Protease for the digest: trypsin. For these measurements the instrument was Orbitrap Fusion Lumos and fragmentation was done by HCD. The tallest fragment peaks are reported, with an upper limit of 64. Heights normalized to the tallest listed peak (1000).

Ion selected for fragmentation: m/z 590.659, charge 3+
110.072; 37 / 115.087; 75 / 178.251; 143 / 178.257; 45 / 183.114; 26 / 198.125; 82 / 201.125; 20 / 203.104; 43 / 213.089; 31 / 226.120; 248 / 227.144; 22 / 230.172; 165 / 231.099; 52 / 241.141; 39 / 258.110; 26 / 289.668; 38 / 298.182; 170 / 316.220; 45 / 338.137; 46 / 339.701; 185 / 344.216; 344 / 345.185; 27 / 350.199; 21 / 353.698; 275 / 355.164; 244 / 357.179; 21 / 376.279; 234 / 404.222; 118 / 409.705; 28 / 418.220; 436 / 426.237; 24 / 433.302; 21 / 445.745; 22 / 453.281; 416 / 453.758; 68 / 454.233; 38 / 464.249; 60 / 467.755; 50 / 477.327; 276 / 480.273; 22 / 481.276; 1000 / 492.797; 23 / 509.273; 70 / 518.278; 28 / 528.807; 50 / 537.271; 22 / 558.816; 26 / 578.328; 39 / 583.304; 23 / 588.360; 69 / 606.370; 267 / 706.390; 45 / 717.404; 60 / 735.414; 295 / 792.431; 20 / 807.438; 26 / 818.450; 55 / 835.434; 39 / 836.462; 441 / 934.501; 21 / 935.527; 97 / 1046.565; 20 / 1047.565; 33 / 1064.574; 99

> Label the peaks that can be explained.
imm H at 110.072, internal-VT-H2O at 183.114, internal-PQ-CO at 198.125, internal-VT at 201.125, internal-TE-CO at 203.104, internal-TE-H2O at 213.089, internal-PQ at 226.120, intact tag at 230.172, internal-TE at 231.099, b2 2+ at 241.141, internal-QE at 258.110, b3 2+ at 289.668, a1 at 316.220, b1 at 344.216, b4-NH3 2+ at 345.185, b4 2+ at 353.698, internal-PQE at 355.164, internal-QEV at 357.179, y1 at 376.279, b5-NH3 2+ at 409.705, b5 2+ at 418.220, a2 at 453.281, internal-PQEV at 454.233, b2-NH3 at 464.249, b6 2+ at 467.755, y2 at 477.327, b2 at 481.276, b7-H2O 2+ at 509.273, b7 2+ at 518.278, b3 at 578.328, y3-H2O at 588.360, y3 at 606.370, b4 at 706.390, y4-H2O at 717.404, y4 at 735.414, a5 at 807.438, y5-H2O at 818.450, b5 at 835.434, y5 at 836.462, b6 at 934.501, y6 at 935.527, y7-H2O at 1046.565, y7 at 1064.574

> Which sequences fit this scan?
#1 [+229.1629]-NHPQEVTEETK[+229.1629], 99%

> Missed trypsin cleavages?
No, none.

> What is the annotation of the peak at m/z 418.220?
Ion b5 2+ is the peak at m/z 418.220: the first 5 residues (NHPQE), charge 2+.

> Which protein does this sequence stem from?
Lysine 2,3-aminomutase YodO family protein (Dhaf_1337, B8G275), residues 277 to 287.

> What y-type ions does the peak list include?
y1, y2, y3, y4, y5, y6 and y7.